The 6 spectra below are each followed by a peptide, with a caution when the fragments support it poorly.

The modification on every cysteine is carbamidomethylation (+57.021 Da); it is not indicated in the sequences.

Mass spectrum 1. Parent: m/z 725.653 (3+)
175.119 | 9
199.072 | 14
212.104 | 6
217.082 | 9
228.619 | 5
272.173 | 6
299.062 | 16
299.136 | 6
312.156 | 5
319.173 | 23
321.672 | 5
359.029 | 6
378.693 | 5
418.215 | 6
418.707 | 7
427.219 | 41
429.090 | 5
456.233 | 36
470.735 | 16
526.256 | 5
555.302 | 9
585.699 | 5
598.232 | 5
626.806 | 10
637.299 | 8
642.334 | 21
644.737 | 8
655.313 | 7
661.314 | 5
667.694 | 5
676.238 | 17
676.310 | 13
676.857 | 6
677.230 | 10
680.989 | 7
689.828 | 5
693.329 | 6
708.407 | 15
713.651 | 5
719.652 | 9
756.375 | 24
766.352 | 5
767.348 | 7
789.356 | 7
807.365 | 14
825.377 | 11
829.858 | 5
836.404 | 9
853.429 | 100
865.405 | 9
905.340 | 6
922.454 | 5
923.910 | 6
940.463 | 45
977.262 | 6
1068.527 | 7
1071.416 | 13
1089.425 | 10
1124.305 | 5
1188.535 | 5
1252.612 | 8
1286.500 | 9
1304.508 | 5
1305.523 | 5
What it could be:
  ESLSTHTS[Phospho]PSQSPNSVHGSR (75%)
  ESLS[Phospho]THTSPSQSPNSVHGSR (10%)
  ESLST[Phospho]HTSPSQSPNSVHGSR (5%)
Marked peaks (first sequence):
175.119 | 9 y1
199.072 | 14 b2-H2O
212.104 | 6 int PN
217.082 | 9 b2
228.619 | 5 y4²⁺
272.173 | 6 ?
299.062 | 16 ?
299.136 | 6 int SPN
312.156 | 5 b3-H2O
319.173 | 23 y3
321.672 | 5 y6²⁺
359.029 | 6 ?
378.693 | 5 ?
418.215 | 6 y8-H2O²⁺
418.707 | 7 y8-NH3²⁺
427.219 | 41 y8²⁺
429.090 | 5 ?
456.233 | 36 y4
470.735 | 16 y9²⁺
526.256 | 5 y10-NH3²⁺
555.302 | 9 y5
585.699 | 5 ?
598.232 | 5 ?
626.806 | 10 y12²⁺
637.299 | 8 b6-H2O
642.334 | 21 y6
644.737 | 8 ?
655.313 | 7 b6
661.314 | 5 b13-H3PO4²⁺
667.694 | 5 ?
676.238 | 17 ?
676.310 | 13 ?
676.857 | 6 ?
677.230 | 10 ?
680.989 | 7 ?
689.828 | 5 ?
693.329 | 6 ?
708.407 | 15 ?
713.651 | 5 ?
719.652 | 9 precursor-H2O³⁺
756.375 | 24 ?
766.352 | 5 ?
767.348 | 7 ?
789.356 | 7 ?
807.365 | 14 ?
825.377 | 11 b8-H3PO4
829.858 | 5 ?
836.404 | 9 y8-NH3
853.429 | 100 y8
865.405 | 9 ?
905.340 | 6 b8-H2O
922.454 | 5 ?
923.910 | 6 ?
940.463 | 45 y9
977.262 | 6 ?
1068.527 | 7 y10
1071.416 | 13 ?
1089.425 | 10 b10-H2O
1124.305 | 5 ?
1188.535 | 5 ?
1252.612 | 8 y12
1286.500 | 9 ?
1304.508 | 5 b12-H2O
1305.523 | 5 b12-H2O M+1

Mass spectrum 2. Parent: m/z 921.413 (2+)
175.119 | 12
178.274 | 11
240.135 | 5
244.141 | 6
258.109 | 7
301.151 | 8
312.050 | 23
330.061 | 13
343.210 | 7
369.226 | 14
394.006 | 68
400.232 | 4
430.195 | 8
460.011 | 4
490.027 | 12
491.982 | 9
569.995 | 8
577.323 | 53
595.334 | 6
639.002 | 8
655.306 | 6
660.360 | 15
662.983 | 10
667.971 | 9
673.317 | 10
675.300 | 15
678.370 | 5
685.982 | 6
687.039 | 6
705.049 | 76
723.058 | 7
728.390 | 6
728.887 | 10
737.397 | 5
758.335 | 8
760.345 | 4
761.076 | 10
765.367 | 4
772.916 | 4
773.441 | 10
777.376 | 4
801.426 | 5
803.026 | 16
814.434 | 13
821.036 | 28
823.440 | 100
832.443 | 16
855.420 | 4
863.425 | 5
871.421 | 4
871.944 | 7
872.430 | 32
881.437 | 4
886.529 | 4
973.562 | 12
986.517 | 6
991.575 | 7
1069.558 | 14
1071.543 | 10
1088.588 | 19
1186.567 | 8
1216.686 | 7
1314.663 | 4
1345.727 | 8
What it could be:
  TAQEKDSLIT[Phospho]PHVS[Phospho]R (98%)
Elemental formula: C71H122N22O31P2
Marked peaks:
175.119 | 12 y1
178.274 | 11 ?
240.135 | 5 ?
244.141 | 6 y2-H3PO4
258.109 | 7 ?
301.151 | 8 b3
312.050 | 23 ?
330.061 | 13 ?
343.210 | 7 y3-H3PO4
369.226 | 14 ?
394.006 | 68 ?
400.232 | 4 ?
430.195 | 8 b4
460.011 | 4 ?
490.027 | 12 ?
491.982 | 9 ?
569.995 | 8 ?
577.323 | 53 y5-H3PO4
595.334 | 6 ?
639.002 | 8 ?
655.306 | 6 b6-H2O
660.360 | 15 ?
662.983 | 10 ?
667.971 | 9 ?
673.317 | 10 b6
675.300 | 15 y5
678.370 | 5 ?
685.982 | 6 ?
687.039 | 6 ?
705.049 | 76 ?
723.058 | 7 ?
728.390 | 6 ?
728.887 | 10 ?
737.397 | 5 ?
758.335 | 8 y6-H3PO4
760.345 | 4 b7
761.076 | 10 ?
765.367 | 4 ?
772.916 | 4 ?
773.441 | 10 ?
777.376 | 4 ?
801.426 | 5 ?
803.026 | 16 ?
814.434 | 13 ?
821.036 | 28 ?
823.440 | 100 ?
832.443 | 16 ?
855.420 | 4 b8-H2O
863.425 | 5 ?
871.421 | 4 y7-H3PO4
871.944 | 7 ?
872.430 | 32 precursor-H3PO4²⁺
881.437 | 4 ?
886.529 | 4 ?
973.562 | 12 ?
986.517 | 6 b9
991.575 | 7 ?
1069.558 | 14 b10-H3PO4
1071.543 | 10 y9-H3PO4
1088.588 | 19 ?
1186.567 | 8 y10-H3PO4
1216.686 | 7 ?
1314.663 | 4 y11-H3PO4
1345.727 | 8 ?

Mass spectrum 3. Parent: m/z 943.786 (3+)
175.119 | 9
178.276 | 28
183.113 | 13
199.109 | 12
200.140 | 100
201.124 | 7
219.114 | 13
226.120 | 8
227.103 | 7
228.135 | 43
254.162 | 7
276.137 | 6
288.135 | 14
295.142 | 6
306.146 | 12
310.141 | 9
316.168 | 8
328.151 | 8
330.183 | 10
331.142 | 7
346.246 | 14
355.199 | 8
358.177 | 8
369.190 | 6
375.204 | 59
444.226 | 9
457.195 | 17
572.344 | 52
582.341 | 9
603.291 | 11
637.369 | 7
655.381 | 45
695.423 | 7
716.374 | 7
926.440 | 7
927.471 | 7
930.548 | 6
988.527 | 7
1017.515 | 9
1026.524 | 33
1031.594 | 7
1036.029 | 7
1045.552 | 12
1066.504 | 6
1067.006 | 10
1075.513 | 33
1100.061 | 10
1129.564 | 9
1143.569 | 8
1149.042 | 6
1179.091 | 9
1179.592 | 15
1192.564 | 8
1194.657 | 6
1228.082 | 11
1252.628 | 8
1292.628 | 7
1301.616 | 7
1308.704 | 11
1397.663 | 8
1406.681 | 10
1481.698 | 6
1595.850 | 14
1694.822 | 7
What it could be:
  NLFASFPTEESSINYTFKT[Phospho]PEKAK (99%)
Elemental formula: C126H190N29O43P
Marked peaks:
175.119 | 9 ?
178.276 | 28 ?
183.113 | 13 ?
199.109 | 12 int PT
200.140 | 100 a2
201.124 | 7 y2-NH3
219.114 | 13 int FA
226.120 | 8 ?
227.103 | 7 int PE
228.135 | 43 b2
254.162 | 7 ?
276.137 | 6 ?
288.135 | 14 int FAS-H2O
295.142 | 6 ?
306.146 | 12 int FAS
310.141 | 9 int PTE-H2O
316.168 | 8 ?
328.151 | 8 int PTE
330.183 | 10 ?
331.142 | 7 ?
346.246 | 14 y3
355.199 | 8 int PEK
358.177 | 8 b3-NH3
369.190 | 6 ?
375.204 | 59 b3
444.226 | 9 ?
457.195 | 17 int PTEE
572.344 | 52 y5
582.341 | 9 ?
603.291 | 11 ?
637.369 | 7 ?
655.381 | 45 y6-H3PO4
695.423 | 7 ?
716.374 | 7 ?
926.440 | 7 ?
927.471 | 7 y16-H3PO4²⁺
930.548 | 6 y8-H3PO4
988.527 | 7 ?
1017.515 | 9 ?
1026.524 | 33 y18-H3PO4²⁺
1031.594 | 7 y9-H3PO4
1036.029 | 7 ?
1045.552 | 12 ?
1066.504 | 6 y18-H2O²⁺
1067.006 | 10 y18-NH3²⁺
1075.513 | 33 y18²⁺
1100.061 | 10 y19-H3PO4²⁺
1129.564 | 9 y9
1143.569 | 8 y20-H3PO4²⁺
1149.042 | 6 y19²⁺
1179.091 | 9 y21-H3PO4²⁺
1179.592 | 15 y21-H3PO4²⁺ M+1
1192.564 | 8 y20²⁺
1194.657 | 6 y10-H3PO4
1228.082 | 11 y21²⁺
1252.628 | 8 y22-H3PO4²⁺
1292.628 | 7 y10
1301.616 | 7 y22²⁺
1308.704 | 11 y11-H3PO4
1397.663 | 8 ?
1406.681 | 10 y11
1481.698 | 6 ?
1595.850 | 14 y14-H3PO4
1694.822 | 7 ?

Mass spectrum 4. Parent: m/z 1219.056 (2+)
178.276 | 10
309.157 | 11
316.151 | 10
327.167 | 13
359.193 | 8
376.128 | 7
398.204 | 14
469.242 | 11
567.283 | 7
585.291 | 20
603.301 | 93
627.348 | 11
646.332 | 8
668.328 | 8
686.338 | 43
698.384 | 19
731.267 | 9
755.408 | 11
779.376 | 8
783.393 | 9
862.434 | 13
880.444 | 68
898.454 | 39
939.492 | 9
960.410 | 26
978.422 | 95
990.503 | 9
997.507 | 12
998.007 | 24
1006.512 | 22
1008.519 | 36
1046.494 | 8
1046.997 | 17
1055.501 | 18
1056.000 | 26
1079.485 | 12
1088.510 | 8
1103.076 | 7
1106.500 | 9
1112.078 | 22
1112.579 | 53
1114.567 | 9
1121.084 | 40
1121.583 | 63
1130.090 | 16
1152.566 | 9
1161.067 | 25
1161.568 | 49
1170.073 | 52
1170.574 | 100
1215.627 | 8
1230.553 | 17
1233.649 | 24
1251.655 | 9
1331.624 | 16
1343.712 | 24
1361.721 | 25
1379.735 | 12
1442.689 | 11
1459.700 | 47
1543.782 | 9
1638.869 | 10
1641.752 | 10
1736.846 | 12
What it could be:
  TKPTQAAGPSS[Phospho]PQKPPT[Phospho]PEETK (90%)
  TKPTQAAGPS[Phospho]SPQKPPT[Phospho]PEETK (10%)
Elemental formula: C98H163N27O41P2
Marked peaks (first sequence):
178.276 | 10 ?
309.157 | 11 int PTQ-H2O
316.151 | 10 ?
327.167 | 13 int PTQ
359.193 | 8 y3-H2O
376.128 | 7 int PPT[Phospho]
398.204 | 14 int PTQA
469.242 | 11 int PTQAA
567.283 | 7 ?
585.291 | 20 y5-H2O
603.301 | 93 y5
627.348 | 11 b6
646.332 | 8 ?
668.328 | 8 ?
686.338 | 43 y6-H3PO4
698.384 | 19 b7
731.267 | 9 int PPT[Phospho]PEE
755.408 | 11 b8
779.376 | 8 ?
783.393 | 9 y7-H3PO4
862.434 | 13 ?
880.444 | 68 y8-H3PO4
898.454 | 39 ?
939.492 | 9 b10
960.410 | 26 y8-H2O
978.422 | 95 y8
990.503 | 9 ?
997.507 | 12 ?
998.007 | 24 ?
1006.512 | 22 ?
1008.519 | 36 b11-H3PO4
1046.494 | 8 b20-H3PO4²⁺
1046.997 | 17 b20-H3PO4²⁺ M+1
1055.501 | 18 y20-H3PO4²⁺
1056.000 | 26 y20-H3PO4²⁺ M+1
1079.485 | 12 ?
1088.510 | 8 ?
1103.076 | 7 ?
1106.500 | 9 b11
1112.078 | 22 ?
1112.579 | 53 ?
1114.567 | 9 ?
1121.084 | 40 ?
1121.583 | 63 ?
1130.090 | 16 ?
1152.566 | 9 ?
1161.067 | 25 ?
1161.568 | 49 ?
1170.073 | 52 precursor-H3PO4²⁺
1170.574 | 100 precursor-H3PO4²⁺ M+1
1215.627 | 8 ?
1230.553 | 17 ?
1233.649 | 24 ?
1251.655 | 9 ?
1331.624 | 16 ?
1343.712 | 24 ?
1361.721 | 25 b14-H3PO4
1379.735 | 12 ?
1442.689 | 11 ?
1459.700 | 47 b14
1543.782 | 9 ?
1638.869 | 10 ?
1641.752 | 10 y15-H3PO4
1736.846 | 12 b17-H3PO4

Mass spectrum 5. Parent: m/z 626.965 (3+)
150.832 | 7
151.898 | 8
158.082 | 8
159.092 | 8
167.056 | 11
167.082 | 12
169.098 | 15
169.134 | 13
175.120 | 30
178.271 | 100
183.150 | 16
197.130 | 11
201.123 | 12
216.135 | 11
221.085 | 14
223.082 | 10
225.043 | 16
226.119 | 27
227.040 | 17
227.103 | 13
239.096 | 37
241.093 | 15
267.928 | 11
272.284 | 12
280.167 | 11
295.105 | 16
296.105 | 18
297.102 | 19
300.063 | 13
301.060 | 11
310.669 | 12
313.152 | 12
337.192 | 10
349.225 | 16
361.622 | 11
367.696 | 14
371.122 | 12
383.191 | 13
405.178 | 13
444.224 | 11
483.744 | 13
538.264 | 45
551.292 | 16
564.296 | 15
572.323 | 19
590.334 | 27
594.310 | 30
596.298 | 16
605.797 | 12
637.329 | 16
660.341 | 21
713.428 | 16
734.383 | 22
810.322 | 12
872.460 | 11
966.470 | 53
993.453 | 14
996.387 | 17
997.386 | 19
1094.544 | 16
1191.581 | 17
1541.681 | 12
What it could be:
  KFNSLPQYS[Phospho]PVTFDR (99%)
Elemental formula: C83H124N21O27P
Marked peaks:
150.832 | 7 ?
151.898 | 8 ?
158.082 | 8 ?
159.092 | 8 ?
167.056 | 11 ?
167.082 | 12 ?
169.098 | 15 ?
169.134 | 13 ?
175.120 | 30 y1
178.271 | 100 ?
183.150 | 16 ?
197.130 | 11 ?
201.123 | 12 ?
216.135 | 11 ?
221.085 | 14 ?
223.082 | 10 ?
225.043 | 16 ?
226.119 | 27 ?
227.040 | 17 ?
227.103 | 13 ?
239.096 | 37 ?
241.093 | 15 ?
267.928 | 11 ?
272.284 | 12 ?
280.167 | 11 ?
295.105 | 16 ?
296.105 | 18 ?
297.102 | 19 ?
300.063 | 13 ?
301.060 | 11 ?
310.669 | 12 ?
313.152 | 12 ?
337.192 | 10 ?
349.225 | 16 ?
361.622 | 11 ?
367.696 | 14 y6²⁺
371.122 | 12 ?
383.191 | 13 ?
405.178 | 13 ?
444.224 | 11 ?
483.744 | 13 y8-H3PO4²⁺
538.264 | 45 y4
551.292 | 16 ?
564.296 | 15 ?
572.323 | 19 b5-H2O
590.334 | 27 b5
594.310 | 30 precursor-H3PO4³⁺
596.298 | 16 y10-H3PO4²⁺
605.797 | 12 ?
637.329 | 16 y5
660.341 | 21 ?
713.428 | 16 ?
734.383 | 22 y6
810.322 | 12 ?
872.460 | 11 ?
966.470 | 53 y8-H3PO4
993.453 | 14 ?
996.387 | 17 ?
997.386 | 19 ?
1094.544 | 16 y9-H3PO4
1191.581 | 17 y10-H3PO4
1541.681 | 12 ?

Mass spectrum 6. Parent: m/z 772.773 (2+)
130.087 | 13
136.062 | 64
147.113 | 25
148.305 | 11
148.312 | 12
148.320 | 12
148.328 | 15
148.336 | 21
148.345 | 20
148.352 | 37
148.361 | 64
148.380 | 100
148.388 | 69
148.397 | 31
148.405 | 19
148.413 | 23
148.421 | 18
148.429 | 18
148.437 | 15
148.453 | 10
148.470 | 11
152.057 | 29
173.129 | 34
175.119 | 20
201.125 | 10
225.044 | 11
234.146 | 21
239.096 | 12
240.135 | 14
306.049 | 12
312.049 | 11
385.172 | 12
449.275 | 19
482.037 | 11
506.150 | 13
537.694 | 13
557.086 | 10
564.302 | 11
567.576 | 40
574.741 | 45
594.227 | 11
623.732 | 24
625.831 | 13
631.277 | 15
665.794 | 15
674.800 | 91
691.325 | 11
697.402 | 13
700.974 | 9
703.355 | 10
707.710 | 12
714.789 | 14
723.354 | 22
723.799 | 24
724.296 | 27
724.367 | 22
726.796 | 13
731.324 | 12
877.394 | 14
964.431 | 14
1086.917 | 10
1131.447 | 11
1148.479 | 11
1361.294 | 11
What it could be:
  SLS[Phospho]DSES[Phospho]DDSKSK (65%)
  SLS[Phospho]DS[Phospho]ESDDSKSK (30%)
Marked peaks (first sequence):
130.087 | 13 y1-NH3
136.062 | 64 ?
147.113 | 25 y1
148.305 | 11 ?
148.312 | 12 ?
148.320 | 12 ?
148.328 | 15 ?
148.336 | 21 ?
148.345 | 20 ?
148.352 | 37 ?
148.361 | 64 ?
148.380 | 100 ?
148.388 | 69 ?
148.397 | 31 ?
148.405 | 19 ?
148.413 | 23 ?
148.421 | 18 ?
148.429 | 18 ?
148.437 | 15 ?
148.453 | 10 ?
148.470 | 11 ?
152.057 | 29 ?
173.129 | 34 a2
175.119 | 20 ?
201.125 | 10 b2
225.044 | 11 ?
234.146 | 21 y2
239.096 | 12 ?
240.135 | 14 ?
306.049 | 12 ?
312.049 | 11 ?
385.172 | 12 b4-H3PO4
449.275 | 19 y4
482.037 | 11 ?
506.150 | 13 ?
537.694 | 13 ?
557.086 | 10 ?
564.302 | 11 y5
567.576 | 40 ?
574.741 | 45 ?
594.227 | 11 ?
623.732 | 24 y11-H3PO4²⁺
625.831 | 13 ?
631.277 | 15 ?
665.794 | 15 ?
674.800 | 91 ?
691.325 | 11 ?
697.402 | 13 ?
700.974 | 9 ?
703.355 | 10 ?
707.710 | 12 ?
714.789 | 14 ?
723.354 | 22 ?
723.799 | 24 ?
724.296 | 27 ?
724.367 | 22 ?
726.796 | 13 ?
731.324 | 12 ?
877.394 | 14 y8-H3PO4
964.431 | 14 y9-H3PO4
1086.917 | 10 ?
1131.447 | 11 ?
1148.479 | 11 ?
1361.294 | 11 ?

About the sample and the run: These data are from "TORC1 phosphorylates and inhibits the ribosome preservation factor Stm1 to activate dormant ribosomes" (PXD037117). Organisms in this study: Saccharomyces cerevisiae and Homo sapiens. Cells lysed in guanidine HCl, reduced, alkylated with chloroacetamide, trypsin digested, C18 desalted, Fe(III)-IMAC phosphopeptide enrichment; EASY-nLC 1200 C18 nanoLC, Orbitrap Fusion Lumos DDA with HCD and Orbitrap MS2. The data come from Orbitrap Fusion Lumos.